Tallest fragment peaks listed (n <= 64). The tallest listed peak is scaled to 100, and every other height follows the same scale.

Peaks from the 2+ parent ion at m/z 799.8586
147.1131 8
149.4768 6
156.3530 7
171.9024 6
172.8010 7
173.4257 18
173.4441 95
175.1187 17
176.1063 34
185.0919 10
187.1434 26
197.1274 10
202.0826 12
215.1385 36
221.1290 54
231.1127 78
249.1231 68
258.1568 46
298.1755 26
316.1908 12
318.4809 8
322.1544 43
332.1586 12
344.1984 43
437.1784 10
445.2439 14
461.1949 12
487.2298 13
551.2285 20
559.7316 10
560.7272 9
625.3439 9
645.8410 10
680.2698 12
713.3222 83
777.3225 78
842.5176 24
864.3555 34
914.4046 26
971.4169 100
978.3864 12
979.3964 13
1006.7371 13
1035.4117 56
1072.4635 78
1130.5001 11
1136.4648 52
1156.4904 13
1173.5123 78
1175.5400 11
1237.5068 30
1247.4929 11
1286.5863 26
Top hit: FTLTTGNSPENDM(ox)R [near certain]
Modified residues: oxidation on M13; Elemental formula: C65H103N19O26S; Theoretical neutral mass: 1597.7042 Da; Precursor error: -1.0 ppm; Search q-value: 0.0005; From protein: Valine--tRNA ligase (valS, Q180A1); Position in protein: 552-565; Organism: Clostridioides difficile; Observed mass: 1597.703 Da; Order not fixed by the main ion series: F1-T2
Fragment annotation: 971.4169: y(9)-CH4SO+, 713.3222: y(6)-CH4SO+, 231.1127: b(2)-H2O+, 777.3225: y(6)+, 1072.4635: y(10)-CH4SO+, 1173.5123: y(11)-CH4SO+, 249.1231: b(2)+, 1035.4117: y(9)+, 221.1290: a(2)+, 1136.4648: y(10)+, 258.1568: y(2)-CH4SO+, 322.1544: y(2)+, 344.1984: b(3)-H2O+, 215.1385: int. TL, 864.3555: y(7)+, 1237.5068: y(11)+, 187.1434: int. TL-CO, 551.2285: y(4)+, 175.1187: y(1)+, 445.2439: b(4)-H2O+, 979.3964: y(8)+ isotope, 680.2698: y(5)+, 202.0826: int. NS, 978.3864: y(8)+, 437.1784: y(3)+, 559.7316: y(10)-H2O++, 185.0919: int. SP, 197.1274: int. TL-H2O

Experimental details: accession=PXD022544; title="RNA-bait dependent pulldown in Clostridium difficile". In terms of species, the sample is from Clostridioides difficile 630. Bait RNAs coupled to adaptor-biotin streptavidin Dynabeads M-270; lysate applied, washed, eluted with LDS sample buffer; LC-MS/MS on Orbitrap Fusion. Sample conditions: strain: 630; material: cell lysate; extract: RNA-bait pull-down eluate (streptavidin beads). Protease used: trypsin. Mass spectrometer Orbitrap Fusion, fragmentation HCD.